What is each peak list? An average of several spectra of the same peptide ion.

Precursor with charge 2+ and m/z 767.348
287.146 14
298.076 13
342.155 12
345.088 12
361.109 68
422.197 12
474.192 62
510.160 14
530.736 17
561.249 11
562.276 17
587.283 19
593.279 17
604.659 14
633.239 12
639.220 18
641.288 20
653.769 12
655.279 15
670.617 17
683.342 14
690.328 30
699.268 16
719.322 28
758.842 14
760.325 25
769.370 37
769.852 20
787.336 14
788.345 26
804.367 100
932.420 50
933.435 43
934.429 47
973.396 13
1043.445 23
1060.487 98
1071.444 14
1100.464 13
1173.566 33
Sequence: DNMLQQNQQMQR
Confidence in the match: 99%
Modifications: none | Chemical formula: C59H100N22O22S2 | Theoretical neutral mass: 1532.6824 Da | Matched intensity: 61% | Bonds covered: 7 of 11 | Residues the ladder does not order: D1-M3, M10-R12
Peaks accounted for:
b3: 361.109
b4: 474.192
y8++: 530.736
y4: 562.276
y9++: 587.283
y5: 690.328
p-NH3++: 758.842
y6-NH3: 787.336
y6: 804.367
y7: 932.420
y7 13C: 933.435
y7 13C2: 934.429
y8-NH3: 1043.445
y8: 1060.487
b9: 1100.464
y9: 1173.566

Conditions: Source organism: Zea mays. The fragmentation method was CID.